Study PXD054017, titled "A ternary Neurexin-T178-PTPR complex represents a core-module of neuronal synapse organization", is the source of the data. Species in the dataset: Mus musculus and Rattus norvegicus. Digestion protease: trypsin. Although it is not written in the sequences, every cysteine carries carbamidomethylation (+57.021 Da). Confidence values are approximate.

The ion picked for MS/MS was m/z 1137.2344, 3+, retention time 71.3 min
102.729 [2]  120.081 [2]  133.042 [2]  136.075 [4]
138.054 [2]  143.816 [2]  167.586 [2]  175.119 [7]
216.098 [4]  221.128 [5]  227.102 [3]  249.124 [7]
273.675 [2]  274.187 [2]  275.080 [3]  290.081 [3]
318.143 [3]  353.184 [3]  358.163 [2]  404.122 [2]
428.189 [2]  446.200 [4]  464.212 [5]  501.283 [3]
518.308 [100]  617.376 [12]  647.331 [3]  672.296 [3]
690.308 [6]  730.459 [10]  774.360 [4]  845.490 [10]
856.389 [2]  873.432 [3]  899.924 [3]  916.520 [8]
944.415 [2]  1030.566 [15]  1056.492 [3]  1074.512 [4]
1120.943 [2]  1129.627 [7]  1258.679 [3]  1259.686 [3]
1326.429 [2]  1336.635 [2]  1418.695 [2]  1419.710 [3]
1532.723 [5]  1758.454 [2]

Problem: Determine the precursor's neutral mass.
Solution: Result 3408.681 Da; calc: (m/z − 1.00728) × 3.

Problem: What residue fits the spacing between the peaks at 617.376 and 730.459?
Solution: The difference is 113.083, which corresponds to leucine or isoleucine (L/I), residue mass 113.084.

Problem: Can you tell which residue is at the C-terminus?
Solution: Arginine, i.e. R.

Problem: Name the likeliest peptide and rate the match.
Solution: FTSQPEPSSIYVGNSGILNCEVNADLVPFVR
Confidence: 0.98

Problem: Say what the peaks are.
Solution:
y1: 175.12
y2: 274.19
y4: 518.31
y5: 617.38
y6: 730.46
y7: 845.49
y8: 916.52
y9: 1030.57
y10: 1129.63
y11: 1258.68
y12: 1418.70
b2: 249.12
b4: 464.21
b6: 690.31
b10: 1074.51
b12: 1336.64
y4-NH3: 501.28
b3-H2O: 318.14
b4-H2O: 446.20
b6-H2O: 672.30
b8-H2O: 856.39
b10-H2O: 1056.49
a2: 221.13
internal SQ: 216.10
internal PE: 227.10
internal NC: 275.08
internal CE: 290.08
internal NCE: 404.12
imm F: 120.08
imm C(cam): 133.04
imm Y: 136.08
y11 isotope: 1259.69
y12 isotope: 1419.71